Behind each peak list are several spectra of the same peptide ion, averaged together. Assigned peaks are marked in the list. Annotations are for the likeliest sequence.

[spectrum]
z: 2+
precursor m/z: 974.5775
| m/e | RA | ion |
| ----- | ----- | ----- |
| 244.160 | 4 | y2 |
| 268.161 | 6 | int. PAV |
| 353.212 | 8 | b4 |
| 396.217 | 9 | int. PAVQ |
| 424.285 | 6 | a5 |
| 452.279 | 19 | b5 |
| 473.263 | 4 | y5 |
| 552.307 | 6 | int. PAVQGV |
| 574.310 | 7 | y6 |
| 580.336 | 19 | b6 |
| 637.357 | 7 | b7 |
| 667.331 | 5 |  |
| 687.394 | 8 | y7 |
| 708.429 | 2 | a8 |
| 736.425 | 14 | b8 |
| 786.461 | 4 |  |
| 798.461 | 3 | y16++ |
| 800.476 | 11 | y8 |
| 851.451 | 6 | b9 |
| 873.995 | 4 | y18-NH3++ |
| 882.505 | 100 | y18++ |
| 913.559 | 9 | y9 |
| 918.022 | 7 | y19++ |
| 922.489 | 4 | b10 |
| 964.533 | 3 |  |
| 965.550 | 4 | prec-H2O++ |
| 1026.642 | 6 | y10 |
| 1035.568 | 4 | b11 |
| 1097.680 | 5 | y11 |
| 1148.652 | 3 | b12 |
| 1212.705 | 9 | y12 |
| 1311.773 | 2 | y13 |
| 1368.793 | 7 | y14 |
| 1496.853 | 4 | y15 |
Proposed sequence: LAPAVQGVDALIILTSAAPK - firm
PTMs: none; Monoisotopic mass: 1947.1405 Da; Explained intensity: 96%; Stretches of unproven order: P3-A4, S16-A18, P19-K20

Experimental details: Species sampled: Zea mays. The peptide ions were fragmented by CID.